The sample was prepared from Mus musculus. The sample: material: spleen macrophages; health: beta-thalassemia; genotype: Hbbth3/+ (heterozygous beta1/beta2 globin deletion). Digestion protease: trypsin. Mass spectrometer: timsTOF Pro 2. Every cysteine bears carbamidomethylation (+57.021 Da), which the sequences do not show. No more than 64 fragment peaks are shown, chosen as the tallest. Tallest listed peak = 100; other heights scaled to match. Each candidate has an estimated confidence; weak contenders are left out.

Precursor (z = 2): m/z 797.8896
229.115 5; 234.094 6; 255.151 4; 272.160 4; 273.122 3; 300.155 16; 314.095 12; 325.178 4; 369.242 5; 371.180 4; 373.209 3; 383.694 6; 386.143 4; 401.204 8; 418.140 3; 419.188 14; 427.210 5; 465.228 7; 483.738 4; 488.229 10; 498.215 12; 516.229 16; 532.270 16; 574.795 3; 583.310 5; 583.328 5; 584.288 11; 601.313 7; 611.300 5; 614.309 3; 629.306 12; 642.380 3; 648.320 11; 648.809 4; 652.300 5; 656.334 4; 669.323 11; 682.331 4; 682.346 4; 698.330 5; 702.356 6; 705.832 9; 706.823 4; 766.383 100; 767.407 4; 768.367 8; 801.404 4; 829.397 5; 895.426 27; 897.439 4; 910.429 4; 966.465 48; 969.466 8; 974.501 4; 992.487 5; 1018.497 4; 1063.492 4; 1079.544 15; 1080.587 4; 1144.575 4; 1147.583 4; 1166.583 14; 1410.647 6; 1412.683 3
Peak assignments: 419.188 -> y3, 532.270 -> y4, 669.323 -> y5, 766.383 -> y6, 895.426 -> y7, 966.465 -> y8, 483.738 -> y8²⁺, 1079.544 -> y9, 1166.583 -> y10, 648.320 -> y11²⁺, 1410.647 -> y12, 705.832 -> y12²⁺, 300.155 -> b3, 516.229 -> b5, 629.306 -> b6, 829.397 -> b8, 1063.492 -> b10, 273.122 -> y2-NH3, 652.300 -> y5-NH3, 574.795 -> y10-H2O²⁺, 498.215 -> b5-H2O, 611.300 -> b6-H2O, 682.346 -> b7-H2O, 272.160 -> a3, 401.204 -> internal-ESLA
Best candidate: ALDESLAEPHLEDR, 99%
Mods: none
Formula: C67H107N19O26
Precursor mass error: +0.7 ppm
Intensity explained: 65%
Bond coverage: 10 of 13
Source protein: Protein PML (Pml, Q60953)
Residues: 605-618
Organism: Mus musculus
Precursor neutral mass: 1593.765 Da
Residues the ladder does not order: A1-L2, E12-R14